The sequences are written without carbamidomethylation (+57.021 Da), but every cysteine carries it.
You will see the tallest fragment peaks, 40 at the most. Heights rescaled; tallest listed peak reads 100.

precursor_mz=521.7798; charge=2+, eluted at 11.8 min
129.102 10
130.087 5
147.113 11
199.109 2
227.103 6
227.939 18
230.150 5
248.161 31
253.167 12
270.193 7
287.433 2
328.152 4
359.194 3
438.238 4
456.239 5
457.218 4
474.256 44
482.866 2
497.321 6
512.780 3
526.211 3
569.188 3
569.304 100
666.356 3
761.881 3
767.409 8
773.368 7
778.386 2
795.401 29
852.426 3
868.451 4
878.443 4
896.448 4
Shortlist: {"LRPSDPETK": 0.99}
PTMs: none; Elemental formula: C44H75N13O16; Precursor mass error: -0.4 ppm; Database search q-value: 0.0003; Observed mass: 1041.545 Da
Peak annotations: y1-H2O+ 129.102, y1-NH3+ 130.087, y1+ 147.113, internal PE-CO 199.109, internal PE 227.103, y2-H2O+ 230.150, y2+ 248.161, b2-NH3+ 253.167, b2+ 270.193, internal PET 328.152, y3-H2O+ 359.194, y4+ 474.256, p-H2O++ 512.780, internal PSDPE 526.211, b5+ 569.304, b6+ 666.356, a7+ 767.409, y7+ 773.368, b7+ 795.401, a8+ 868.451, b8-H2O+ 878.443, b8+ 896.448

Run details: The study covers Mus musculus and Heterocephalus glaber. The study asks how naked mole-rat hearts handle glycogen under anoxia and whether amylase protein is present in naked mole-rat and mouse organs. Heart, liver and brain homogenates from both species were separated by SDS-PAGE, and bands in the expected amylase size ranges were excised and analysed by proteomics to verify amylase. Conditions of this sample: extract: in-gel tryptic digest. Proteins were proteolysed with trypsin. Data were collected with HCD fragmentation on Orbitrap Exploris 480.